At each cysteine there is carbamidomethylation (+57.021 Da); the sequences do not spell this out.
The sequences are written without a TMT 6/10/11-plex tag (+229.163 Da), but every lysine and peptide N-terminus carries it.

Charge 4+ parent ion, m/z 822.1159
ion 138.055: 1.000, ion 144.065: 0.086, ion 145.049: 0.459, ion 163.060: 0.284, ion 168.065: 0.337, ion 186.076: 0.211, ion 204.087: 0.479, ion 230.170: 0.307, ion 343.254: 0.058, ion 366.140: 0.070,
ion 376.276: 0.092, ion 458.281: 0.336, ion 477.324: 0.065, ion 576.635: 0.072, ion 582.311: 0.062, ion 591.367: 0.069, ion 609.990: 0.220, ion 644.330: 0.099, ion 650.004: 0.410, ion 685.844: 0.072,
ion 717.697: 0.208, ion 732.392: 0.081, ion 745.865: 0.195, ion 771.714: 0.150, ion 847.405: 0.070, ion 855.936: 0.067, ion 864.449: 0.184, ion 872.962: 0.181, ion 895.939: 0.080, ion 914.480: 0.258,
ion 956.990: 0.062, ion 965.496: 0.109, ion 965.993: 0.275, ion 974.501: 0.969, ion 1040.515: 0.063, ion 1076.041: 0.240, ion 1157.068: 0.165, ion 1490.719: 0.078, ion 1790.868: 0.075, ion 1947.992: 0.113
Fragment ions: 138.055 HexNAc fragment, 144.065 HexNAc fragment, 168.065 HexNAc-2H2O, 186.076 HexNAc-H2O, 204.087 HexNAc, 230.170 cleaved tag, 343.254 b1, 366.140 HexHexNAc, 376.276 y1, 458.281 b2, 477.324 y2, 582.311 Y0+++, 591.367 y3, 644.330 y8++, 650.004 Y1+++, 717.697 Y2+++, 771.714 Y3+++, 872.962 Y0++, 974.501 Y1++, 1040.515 b6, 1076.041 Y2++, 1157.068 Y3++, 1947.992 Y1
Sequences that fit:
- LDCRHEN[Glycan:HexNAc2Hex7]NTK [90%]
PTMs: an N-glycan of composition HexNAc2Hex7 on N7 | Calculated monoisotopic mass: 3284.4377 Da | Source protein: Thy-1 membrane glycoprotein (Thy1, P01831) | Position in protein: 36-45 | Species: Mus musculus | Measured neutral mass: 3284.434 Da | Order not fixed by the main ion series: C3-E6

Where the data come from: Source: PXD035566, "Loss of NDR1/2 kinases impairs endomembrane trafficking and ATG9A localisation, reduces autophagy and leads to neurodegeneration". The sample comes from Mus musculus. Recorded for this sample: strain: C57BL/6J background; material: hippocampus; time: postnatal day 20; extract: total proteome (phospho-enrichment flow-through), high-pH reversed-phase fraction; tmt mix: 5 control and 5 Ndr1/2 double knockout hippocampi; fraction: high-pH fraction 4. The proteins were cleaved with trypsin. Acquisition: HCD on Orbitrap Eclipse.